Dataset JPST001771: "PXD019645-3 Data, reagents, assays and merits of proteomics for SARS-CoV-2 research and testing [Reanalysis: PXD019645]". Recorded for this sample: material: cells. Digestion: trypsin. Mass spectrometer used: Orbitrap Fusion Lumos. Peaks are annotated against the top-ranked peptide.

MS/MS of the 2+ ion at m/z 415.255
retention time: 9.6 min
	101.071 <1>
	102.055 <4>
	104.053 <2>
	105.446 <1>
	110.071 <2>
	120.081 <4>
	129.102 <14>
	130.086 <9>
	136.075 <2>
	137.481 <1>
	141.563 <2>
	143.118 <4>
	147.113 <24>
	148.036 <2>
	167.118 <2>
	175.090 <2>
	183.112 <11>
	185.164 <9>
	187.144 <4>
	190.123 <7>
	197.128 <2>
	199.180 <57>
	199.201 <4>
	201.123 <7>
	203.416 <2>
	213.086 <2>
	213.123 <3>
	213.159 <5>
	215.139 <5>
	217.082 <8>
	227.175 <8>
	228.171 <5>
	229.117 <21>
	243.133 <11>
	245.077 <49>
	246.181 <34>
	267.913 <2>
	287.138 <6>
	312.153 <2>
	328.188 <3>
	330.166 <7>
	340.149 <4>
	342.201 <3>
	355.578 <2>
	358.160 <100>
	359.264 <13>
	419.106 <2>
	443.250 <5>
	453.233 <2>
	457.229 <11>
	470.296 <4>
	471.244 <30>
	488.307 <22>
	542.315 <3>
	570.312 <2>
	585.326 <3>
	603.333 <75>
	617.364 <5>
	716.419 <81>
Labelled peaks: {"IDE internal": 358.160, "y(6)": 716.419, "y(5)": 603.333, "a(2)": 199.180, "DE internal": 245.077, "y(2)": 246.181, "b(4)": 471.244, "y(1)": 147.113, "y(4)": 488.307, "ID internal": 229.117, "y(1)-H2O": 129.102, "y(3)": 359.264, "EL internal": 243.133, "DELV internal": 457.229, "y(1)-NH3": 130.086, "LV-CO internal": 185.164, "DE-CO internal": 217.082, "b(2)": 227.175, "ID-CO internal": 201.123, "a(4)": 443.250, "y(2)-H2O": 228.171, "LV internal": 213.159, "EL-CO internal": 215.139, "y(4)-H2O": 470.296, "IDE-H2O internal": 340.149, "immonium E": 102.055, "y(5)-H2O": 585.326, "b(3)": 342.201, "b(4)-H2O": 453.233}
Rank 1: IIDELVK (confidence 95%); else ILDELVK (confidence 5%)
PTMs: none
Calculated mass: 828.4957 Da
Intensity explained: 87%
Precursor neutral mass: 828.495 Da
Residues whose order the peaks leave open: none